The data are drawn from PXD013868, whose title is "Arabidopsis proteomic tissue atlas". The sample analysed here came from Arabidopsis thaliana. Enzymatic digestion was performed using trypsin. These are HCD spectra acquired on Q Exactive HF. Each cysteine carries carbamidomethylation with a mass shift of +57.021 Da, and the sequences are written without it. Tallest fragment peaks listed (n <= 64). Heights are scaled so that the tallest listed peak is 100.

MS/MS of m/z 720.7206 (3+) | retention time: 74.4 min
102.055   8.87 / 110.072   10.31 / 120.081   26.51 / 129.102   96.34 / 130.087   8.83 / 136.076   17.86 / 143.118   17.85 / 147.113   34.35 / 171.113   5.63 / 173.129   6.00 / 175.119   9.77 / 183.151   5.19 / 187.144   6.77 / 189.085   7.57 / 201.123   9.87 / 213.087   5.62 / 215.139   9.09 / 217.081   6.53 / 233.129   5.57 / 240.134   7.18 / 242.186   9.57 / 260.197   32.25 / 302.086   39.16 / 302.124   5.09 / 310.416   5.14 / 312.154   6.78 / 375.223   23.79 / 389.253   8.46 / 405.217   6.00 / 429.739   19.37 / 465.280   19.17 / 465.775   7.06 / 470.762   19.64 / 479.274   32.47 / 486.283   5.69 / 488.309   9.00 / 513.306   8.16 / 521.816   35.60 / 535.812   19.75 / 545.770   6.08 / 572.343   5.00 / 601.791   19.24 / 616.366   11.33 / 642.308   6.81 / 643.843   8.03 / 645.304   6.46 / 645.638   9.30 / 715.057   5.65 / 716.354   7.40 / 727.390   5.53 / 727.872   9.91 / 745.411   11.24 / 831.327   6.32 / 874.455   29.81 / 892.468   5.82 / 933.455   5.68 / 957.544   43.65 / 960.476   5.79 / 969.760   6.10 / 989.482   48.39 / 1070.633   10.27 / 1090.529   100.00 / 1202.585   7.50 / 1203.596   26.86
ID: KLFKEPDVITDEEQLDIK 0.99
Modifications: none | Elemental formula: C97H158N22O33 | Precursor mass error: +1.8 ppm | Explained intensity: 67% | Cleavages seen: 13 of 17 | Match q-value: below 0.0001 | Stretches of unproven order: K1-L2, K4-D7
Interpreted peaks: Imm-E = 102.055; Imm-F = 120.081; y1-H2O = 129.102; y1-NH3 = 130.087; y1 = 147.113; internal IT-CO = 187.144; internal TD-CO = 189.085; internal PD = 213.087; internal IT = 215.139; internal TD = 217.081; b2 = 242.186; y2 = 260.197; internal PDV = 312.154; y3 = 375.223; b3 = 389.253; b7 2+ = 429.739; b8-NH3 2+ = 470.762; b8 2+ = 479.274; y4 = 488.309; b9 2+ = 535.812; y9 2+ = 545.770; y5 = 616.366; y6-H2O = 727.390; y6 = 745.411; y7 = 874.455; b8 = 957.544; y8 = 989.482; b9 = 1070.633; y9 = 1090.529; y10 = 1203.596